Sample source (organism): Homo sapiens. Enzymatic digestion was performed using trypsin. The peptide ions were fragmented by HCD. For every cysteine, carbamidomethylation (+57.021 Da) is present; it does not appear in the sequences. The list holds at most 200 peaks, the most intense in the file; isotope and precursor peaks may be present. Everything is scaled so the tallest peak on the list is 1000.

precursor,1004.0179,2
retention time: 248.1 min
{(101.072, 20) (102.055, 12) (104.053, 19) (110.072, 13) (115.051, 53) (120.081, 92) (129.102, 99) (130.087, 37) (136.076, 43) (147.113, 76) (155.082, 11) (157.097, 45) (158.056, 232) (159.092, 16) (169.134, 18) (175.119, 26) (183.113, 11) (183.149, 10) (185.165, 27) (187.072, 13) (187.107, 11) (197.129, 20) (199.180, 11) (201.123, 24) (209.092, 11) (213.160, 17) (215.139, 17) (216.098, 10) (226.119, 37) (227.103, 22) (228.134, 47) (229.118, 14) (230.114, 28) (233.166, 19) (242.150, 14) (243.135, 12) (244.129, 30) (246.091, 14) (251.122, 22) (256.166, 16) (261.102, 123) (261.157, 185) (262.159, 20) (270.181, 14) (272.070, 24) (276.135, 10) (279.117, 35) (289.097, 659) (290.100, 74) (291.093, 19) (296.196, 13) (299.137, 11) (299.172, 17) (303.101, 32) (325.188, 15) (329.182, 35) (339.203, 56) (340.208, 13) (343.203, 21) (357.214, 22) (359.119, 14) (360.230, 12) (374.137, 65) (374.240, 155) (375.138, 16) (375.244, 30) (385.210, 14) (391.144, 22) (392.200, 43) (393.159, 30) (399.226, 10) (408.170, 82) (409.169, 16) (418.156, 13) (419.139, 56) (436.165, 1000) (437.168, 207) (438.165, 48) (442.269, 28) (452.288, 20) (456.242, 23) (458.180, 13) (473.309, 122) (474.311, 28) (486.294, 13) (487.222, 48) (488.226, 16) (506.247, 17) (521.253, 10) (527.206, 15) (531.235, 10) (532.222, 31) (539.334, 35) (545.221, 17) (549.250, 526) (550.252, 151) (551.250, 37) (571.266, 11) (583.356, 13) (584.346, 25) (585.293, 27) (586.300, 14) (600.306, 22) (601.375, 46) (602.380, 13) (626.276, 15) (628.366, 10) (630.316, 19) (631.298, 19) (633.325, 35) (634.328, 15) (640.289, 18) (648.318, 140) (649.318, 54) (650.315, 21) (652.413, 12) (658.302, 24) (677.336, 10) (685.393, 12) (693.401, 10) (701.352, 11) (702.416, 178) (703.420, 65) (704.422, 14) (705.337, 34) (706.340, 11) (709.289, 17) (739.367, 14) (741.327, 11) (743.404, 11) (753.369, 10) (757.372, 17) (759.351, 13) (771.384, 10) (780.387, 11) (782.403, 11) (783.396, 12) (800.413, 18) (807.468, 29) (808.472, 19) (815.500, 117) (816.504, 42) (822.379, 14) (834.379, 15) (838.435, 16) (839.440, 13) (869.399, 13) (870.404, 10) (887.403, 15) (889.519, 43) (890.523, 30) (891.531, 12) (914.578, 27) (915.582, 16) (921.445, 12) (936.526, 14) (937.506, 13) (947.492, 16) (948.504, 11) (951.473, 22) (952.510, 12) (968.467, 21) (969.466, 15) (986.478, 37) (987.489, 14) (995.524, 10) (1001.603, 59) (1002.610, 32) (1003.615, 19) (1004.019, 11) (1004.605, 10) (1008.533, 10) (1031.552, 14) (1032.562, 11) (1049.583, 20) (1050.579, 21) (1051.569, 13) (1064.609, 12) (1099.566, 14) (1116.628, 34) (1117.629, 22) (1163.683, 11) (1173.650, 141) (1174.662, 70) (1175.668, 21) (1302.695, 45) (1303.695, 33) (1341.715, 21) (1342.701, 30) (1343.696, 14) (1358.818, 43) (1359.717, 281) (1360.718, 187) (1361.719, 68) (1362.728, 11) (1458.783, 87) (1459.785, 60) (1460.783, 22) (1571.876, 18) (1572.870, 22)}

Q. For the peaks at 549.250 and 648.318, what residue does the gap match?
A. The interval measures 99.068 and matches valine (V), residue mass 99.068.

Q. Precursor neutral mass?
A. 2006.021 Da, i.e. (m/z − 1.00728) × 2.

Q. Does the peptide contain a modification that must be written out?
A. Yes, list carbamylation on the N-terminus.

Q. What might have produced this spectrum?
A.
#1 [+43.0058]-NMFLVGEGDSVITQVLNK - 0.99

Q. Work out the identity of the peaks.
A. 147.11 y1 | 261.16 y2 | 374.24 y3 | 473.31 y4 | 702.42 y6 | 815.50 y7 | 1001.60 y9 | 1116.63 y10 | 1173.65 y11 | 1302.70 y12 | 1359.72 y13 | 1458.78 y14 | 1571.88 y15 | 158.06 b1 | 289.10 b2 | 436.17 b3 | 549.25 b4 | 648.32 b5 | 705.34 b6 | 834.38 b7 | 129.10 y1-18 | 130.09 y1-17 | 244.13 y2-17 | 357.21 y3-17 | 584.35 y5-17 | 685.39 y6-17 | 1341.72 y13-18 | 272.07 b2-17 | 418.16 b3-18 | 419.14 b3-17 | 531.24 b4-18 | 532.22 b4-17 | 631.30 b5-17 | 261.10 a2 | 408.17 a3 | 521.25 a4 | 1004.02 prec^2+ | 157.10 internal VG | 185.17 internal LV-28 | 187.07 internal GE | 187.11 internal SV | 197.13 internal IT-18 | 213.16 internal LV | 215.14 internal IT | 228.13 internal QV | 230.11 internal TQ | 251.12 internal MF-28 | 270.18 internal LVG | 279.12 internal MF | 329.18 internal TQV | 359.12 internal GEGD | 360.23 internal FLV | 392.20 internal MFL | 399.23 internal LVGE | 442.27 internal VITQ | 101.07 immonium Q | 102.06 immonium E | 104.05 immonium M | 120.08 immonium F | 262.16 y2 M+1 | 290.10 b2 M+1 | 375.24 y3 M+1 | 437.17 b3 M+1 | 474.31 y4 M+1 | 550.25 b4 M+1 | 551.25 b4 M+2 | 649.32 b5 M+1 | 650.32 b5 M+2 | 703.42 y6 M+1 | 704.42 y6 M+2 | 706.34 b6 M+1 | 816.50 y7 M+1 | 1002.61 y9 M+1 | 1003.62 y9 M+2 | 1117.63 y10 M+1 | 1174.66 y11 M+1 | 1175.67 y11 M+2 | 1303.70 y12 M+1 | 1360.72 y13 M+1 | 1361.72 y13 M+2 | 1362.73 y13 M+3 | 1459.79 y14 M+1 | 1460.78 y14 M+2 | 1572.87 y15 M+1

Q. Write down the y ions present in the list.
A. y1, y2, y3, y4, y6, y7, y9, y10, y11, y12, y13, y14 and y15.

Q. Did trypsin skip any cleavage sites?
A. No site was missed.

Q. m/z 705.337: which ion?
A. m/z 705.337 = b6; the first 6 residues (NMFLVG), charge 1+.